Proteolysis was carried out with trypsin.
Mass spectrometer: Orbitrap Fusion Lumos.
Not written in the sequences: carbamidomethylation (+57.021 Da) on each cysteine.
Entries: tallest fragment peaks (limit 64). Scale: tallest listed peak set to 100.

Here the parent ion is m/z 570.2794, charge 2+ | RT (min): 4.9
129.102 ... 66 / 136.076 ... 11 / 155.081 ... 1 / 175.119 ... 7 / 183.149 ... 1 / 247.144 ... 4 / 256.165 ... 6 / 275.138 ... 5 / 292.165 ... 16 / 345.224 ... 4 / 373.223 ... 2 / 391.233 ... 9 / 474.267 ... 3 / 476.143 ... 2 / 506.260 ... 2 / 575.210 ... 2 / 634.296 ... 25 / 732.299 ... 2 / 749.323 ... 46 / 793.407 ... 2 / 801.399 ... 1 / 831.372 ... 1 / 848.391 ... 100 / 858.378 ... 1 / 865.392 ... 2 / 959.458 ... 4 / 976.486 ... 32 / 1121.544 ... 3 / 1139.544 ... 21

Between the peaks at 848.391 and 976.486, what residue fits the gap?
Difference 128.095, in line with lysine (K) (residue mass 128.095).

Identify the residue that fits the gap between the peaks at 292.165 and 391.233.
For a gap of 99.068, the match is valine (V), with residue mass 99.068.

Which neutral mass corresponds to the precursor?
In daltons, 1138.544, from (m/z − 1.00728) × 2.

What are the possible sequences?
1. YKVDCEAVR | 99%

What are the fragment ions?
175.119 y1; 345.224 y3; 474.267 y4; 634.296 y5; 749.323 y6; 848.391 y7; 976.486 y8; 292.165 b2; 391.233 b3; 506.260 b4; 732.299 y6-NH3; 831.372 y7-NH3; 959.458 y8-NH3; 275.138 b2-NH3; 373.223 b3-H2O; 1139.544 precursor; 476.143 int. DCEA; 136.076 Imm-Y

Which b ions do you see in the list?
b2, b3 and b4.

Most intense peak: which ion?
m/z 848.391 corresponds to y7, i.e. the last 7 residues (VDCEAVR), charge 1+.

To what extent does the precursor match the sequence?
Theory gives m/z 570.2793; the error is then +0.1 ppm.

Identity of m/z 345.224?
The ion y3 gives the peak at m/z 345.224; it corresponds to the last 3 residues (AVR), charge 1+.